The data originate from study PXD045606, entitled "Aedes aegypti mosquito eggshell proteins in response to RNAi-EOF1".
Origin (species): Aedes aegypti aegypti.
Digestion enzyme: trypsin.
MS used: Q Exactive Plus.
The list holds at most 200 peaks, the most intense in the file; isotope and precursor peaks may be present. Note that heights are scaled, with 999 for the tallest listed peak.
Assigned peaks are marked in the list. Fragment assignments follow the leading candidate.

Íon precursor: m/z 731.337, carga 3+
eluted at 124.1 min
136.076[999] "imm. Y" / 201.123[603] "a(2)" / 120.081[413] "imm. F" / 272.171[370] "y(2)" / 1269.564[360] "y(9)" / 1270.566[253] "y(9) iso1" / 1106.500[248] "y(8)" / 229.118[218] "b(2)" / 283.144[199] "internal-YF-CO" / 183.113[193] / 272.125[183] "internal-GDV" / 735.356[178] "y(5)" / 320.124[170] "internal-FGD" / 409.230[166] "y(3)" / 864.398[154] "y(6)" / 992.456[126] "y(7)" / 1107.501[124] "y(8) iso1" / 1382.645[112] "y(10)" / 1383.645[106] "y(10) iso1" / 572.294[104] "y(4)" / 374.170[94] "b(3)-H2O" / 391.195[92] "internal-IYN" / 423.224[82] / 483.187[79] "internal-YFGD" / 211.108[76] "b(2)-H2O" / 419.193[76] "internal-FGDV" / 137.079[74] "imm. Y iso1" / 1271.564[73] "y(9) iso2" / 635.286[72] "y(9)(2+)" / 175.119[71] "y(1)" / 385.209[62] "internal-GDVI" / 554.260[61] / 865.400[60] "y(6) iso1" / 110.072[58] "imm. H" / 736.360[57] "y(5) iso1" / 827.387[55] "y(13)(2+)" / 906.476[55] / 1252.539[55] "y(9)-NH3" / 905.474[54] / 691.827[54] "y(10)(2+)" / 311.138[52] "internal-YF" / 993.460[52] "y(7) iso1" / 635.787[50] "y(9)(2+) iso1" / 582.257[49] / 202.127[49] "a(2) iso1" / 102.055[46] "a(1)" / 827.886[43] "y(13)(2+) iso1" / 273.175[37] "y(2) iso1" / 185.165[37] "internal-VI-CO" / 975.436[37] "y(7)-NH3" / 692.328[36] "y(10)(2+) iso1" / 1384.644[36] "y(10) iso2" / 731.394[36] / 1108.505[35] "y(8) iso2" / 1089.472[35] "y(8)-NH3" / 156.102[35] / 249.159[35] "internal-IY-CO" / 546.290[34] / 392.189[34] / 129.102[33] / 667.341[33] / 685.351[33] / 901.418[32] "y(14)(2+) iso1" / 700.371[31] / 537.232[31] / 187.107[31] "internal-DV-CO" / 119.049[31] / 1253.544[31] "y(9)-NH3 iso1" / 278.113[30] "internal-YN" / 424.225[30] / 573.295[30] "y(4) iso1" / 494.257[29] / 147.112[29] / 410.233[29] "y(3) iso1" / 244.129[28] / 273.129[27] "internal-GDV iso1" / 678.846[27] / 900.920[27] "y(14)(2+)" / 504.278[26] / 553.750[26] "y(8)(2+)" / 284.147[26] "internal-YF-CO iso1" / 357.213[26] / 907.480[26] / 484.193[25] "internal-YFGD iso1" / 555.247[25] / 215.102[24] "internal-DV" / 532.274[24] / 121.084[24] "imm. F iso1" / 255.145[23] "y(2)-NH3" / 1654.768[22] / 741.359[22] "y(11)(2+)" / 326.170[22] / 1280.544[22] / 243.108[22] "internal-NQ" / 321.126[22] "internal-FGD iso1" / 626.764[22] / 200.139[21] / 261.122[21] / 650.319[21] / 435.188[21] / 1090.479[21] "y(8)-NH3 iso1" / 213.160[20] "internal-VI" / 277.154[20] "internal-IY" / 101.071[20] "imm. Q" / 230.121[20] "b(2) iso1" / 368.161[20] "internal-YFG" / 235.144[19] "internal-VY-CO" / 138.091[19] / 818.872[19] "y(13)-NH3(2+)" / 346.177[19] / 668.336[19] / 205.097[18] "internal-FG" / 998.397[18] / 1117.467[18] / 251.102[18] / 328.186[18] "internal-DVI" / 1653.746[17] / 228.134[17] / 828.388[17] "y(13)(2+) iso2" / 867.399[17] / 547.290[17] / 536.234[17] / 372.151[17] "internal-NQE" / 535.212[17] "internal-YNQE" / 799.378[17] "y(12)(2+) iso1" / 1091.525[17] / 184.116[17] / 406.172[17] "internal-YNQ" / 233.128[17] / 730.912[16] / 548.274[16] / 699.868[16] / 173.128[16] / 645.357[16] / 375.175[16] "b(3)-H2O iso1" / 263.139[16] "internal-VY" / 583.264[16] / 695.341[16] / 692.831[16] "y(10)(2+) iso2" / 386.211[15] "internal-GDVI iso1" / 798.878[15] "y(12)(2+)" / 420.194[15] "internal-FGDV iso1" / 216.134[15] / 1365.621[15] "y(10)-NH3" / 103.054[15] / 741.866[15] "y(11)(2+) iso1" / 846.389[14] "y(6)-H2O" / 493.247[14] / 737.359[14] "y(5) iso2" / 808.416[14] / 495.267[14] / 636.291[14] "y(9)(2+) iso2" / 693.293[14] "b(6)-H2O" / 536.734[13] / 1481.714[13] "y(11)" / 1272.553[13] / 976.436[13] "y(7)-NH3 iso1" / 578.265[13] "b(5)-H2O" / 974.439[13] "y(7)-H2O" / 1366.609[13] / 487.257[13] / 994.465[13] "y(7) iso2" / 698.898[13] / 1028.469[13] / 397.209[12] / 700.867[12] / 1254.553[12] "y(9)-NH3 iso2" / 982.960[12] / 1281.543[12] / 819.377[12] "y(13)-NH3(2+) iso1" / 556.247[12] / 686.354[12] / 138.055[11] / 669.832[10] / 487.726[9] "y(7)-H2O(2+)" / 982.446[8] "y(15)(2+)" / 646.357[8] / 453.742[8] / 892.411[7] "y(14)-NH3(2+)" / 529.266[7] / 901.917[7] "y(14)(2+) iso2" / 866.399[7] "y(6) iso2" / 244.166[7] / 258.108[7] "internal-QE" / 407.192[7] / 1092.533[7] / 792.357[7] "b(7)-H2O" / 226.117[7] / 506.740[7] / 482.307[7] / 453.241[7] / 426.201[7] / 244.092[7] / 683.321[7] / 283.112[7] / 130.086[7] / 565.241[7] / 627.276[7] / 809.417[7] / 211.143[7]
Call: EVYFGDVIYNQEYYHPR, 99%
Calculated monoisotopic mass: 2191.0011 Da; Share of listed intensity explained: 80%; Bonds covered: 15 of 16; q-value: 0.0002; Stretches of unproven order: E1-V2